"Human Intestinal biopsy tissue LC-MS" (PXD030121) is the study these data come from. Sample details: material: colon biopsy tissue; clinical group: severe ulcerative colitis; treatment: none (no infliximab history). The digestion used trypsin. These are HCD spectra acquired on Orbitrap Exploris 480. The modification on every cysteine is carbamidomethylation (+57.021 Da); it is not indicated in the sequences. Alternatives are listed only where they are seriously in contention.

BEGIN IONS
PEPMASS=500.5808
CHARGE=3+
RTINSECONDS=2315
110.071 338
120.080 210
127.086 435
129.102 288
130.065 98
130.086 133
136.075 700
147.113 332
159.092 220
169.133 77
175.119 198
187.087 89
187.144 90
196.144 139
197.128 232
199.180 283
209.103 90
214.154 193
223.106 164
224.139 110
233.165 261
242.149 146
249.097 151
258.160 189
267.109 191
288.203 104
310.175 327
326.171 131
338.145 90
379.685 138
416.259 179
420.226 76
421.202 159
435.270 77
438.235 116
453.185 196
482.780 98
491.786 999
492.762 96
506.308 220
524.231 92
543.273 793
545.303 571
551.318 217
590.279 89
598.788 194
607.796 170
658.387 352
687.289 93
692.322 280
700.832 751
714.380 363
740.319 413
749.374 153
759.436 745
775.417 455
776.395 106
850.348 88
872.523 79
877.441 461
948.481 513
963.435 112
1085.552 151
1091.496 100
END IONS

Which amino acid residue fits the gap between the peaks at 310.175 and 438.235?
The separation is 128.060, consistent with glutamine (Q) at residue mass 128.059.

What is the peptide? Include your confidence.
  VWEHAYYLQYK (0.99)

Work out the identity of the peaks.
543.273 (y8 2+); 700.832 (y10 2+); 136.075 (Y immonium); 948.481 (y7); 877.441 (y6); 714.380 (y5); 110.071 (H immonium); 147.113 (y1); 310.175 (y2); 129.102 (y1-H2O); 692.322 (y10-NH3 2+); 159.092 (W immonium); 551.318 (y4); 453.185 (internal WEH); 598.788 (y9-H2O 2+); 214.154 (internal LQ-CO); 267.109 (internal EH); 258.160 (a2); 607.796 (y9 2+); 421.202 (y3-NH3); 249.097 (internal EH-H2O); 242.149 (internal LQ); 130.086 (y1-NH3); 438.235 (y3); 209.103 (internal HA); 338.145 (internal EHA); 420.226 (y3-H2O)

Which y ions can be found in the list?
y1, y2, y3, y4, y5, y6, y7, y8, y9 and y10.

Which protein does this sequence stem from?
Superoxide dismutase [Mn], mitochondrial (SOD2, P04179), residues 184 to 194.

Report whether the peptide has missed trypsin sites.
None were missed.

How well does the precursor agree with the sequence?
From the calculated m/z, 500.5821, an error of -2.6 ppm follows.